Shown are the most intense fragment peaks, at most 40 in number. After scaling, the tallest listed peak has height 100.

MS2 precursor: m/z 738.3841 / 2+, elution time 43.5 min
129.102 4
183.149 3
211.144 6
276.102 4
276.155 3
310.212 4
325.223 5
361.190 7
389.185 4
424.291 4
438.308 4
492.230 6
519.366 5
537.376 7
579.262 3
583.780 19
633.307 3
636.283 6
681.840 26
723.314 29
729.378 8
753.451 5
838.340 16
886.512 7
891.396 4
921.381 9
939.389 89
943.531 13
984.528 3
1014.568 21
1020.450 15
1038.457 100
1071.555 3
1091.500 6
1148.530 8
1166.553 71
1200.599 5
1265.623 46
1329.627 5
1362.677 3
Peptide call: LPVKVTDSGSSEEK [near certain, 99%]
Modifications: none; Monoisotopic mass: 1474.7515 Da; Precursor mass error: +1.5 ppm; Explained intensity: 86%; Backbone bonds with an ion: 11 of 13; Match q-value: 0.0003; Neutral mass: 1474.754 Da; Specificity: one end was not made by the enzyme; Order not shown by the fragments: S11-E12, E13-K14
Interpreted peaks: y2 = 276.155, y4 = 492.230, y5 = 579.262, y6 = 636.283, y7 = 723.314, y8 = 838.340, y9 = 939.389, y10 = 1038.457, y11 = 1166.553, y11(2+) = 583.780, y12 = 1265.623, y13 = 1362.677, y13(2+) = 681.840, b2 = 211.144, b3 = 310.212, b4 = 438.308, b5 = 537.376, b7 = 753.451, b10 = 984.528, b12 = 1200.599, y1-H2O = 129.102, y9-H2O = 921.381, y10-H2O = 1020.450, b5-H2O = 519.366, a2 = 183.149, precursor-H2O(2+) = 729.378, internal-PVK = 325.223, internal-PVKV = 424.291

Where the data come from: Source species: Mus musculus. Experimental condition: strain: CBB6F1; material: mandible (dentary); genotype: wild type; treatment: post-mortem at 21 °C; time: 24 h post-mortem. The protease here was trypsin. The spectra were recorded on Q Exactive.